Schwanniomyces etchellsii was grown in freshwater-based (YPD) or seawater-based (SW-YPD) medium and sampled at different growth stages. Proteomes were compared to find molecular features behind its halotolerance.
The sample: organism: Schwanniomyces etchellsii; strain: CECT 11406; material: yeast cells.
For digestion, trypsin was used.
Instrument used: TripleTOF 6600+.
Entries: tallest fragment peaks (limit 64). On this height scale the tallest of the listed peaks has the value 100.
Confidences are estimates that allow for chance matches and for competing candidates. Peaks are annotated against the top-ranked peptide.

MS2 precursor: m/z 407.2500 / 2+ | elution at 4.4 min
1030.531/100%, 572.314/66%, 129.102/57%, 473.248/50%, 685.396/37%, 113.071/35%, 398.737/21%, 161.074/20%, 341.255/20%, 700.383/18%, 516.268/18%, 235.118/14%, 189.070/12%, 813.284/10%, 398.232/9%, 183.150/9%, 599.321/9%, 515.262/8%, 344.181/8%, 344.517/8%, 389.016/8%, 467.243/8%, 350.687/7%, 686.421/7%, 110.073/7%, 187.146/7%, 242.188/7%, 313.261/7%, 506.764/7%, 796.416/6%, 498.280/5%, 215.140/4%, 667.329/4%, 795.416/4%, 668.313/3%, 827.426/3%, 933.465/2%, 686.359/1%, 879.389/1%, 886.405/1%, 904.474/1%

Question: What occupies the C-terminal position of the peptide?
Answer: Arginine (R)

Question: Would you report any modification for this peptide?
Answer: No modification to report.

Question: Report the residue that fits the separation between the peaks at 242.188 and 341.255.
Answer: Delta = 99.067; match: valine (V) (residue mass 99.068).

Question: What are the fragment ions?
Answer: {"473.248": "y4", "572.314": "y5", "685.396": "y6", "242.188": "b2", "341.255": "b3", "313.261": "a3", "398.737": "p-NH3++"}

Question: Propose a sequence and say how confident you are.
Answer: KIVPNSR
Reliability: very likely

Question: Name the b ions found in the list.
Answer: b2 and b3.

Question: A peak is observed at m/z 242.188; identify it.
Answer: The identity of the m/z 242.188 peak is b2: the first 2 residues (KI), charge 1+.

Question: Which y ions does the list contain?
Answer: y4, y5 and y6.

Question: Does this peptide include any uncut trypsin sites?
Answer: 1 found, after K1.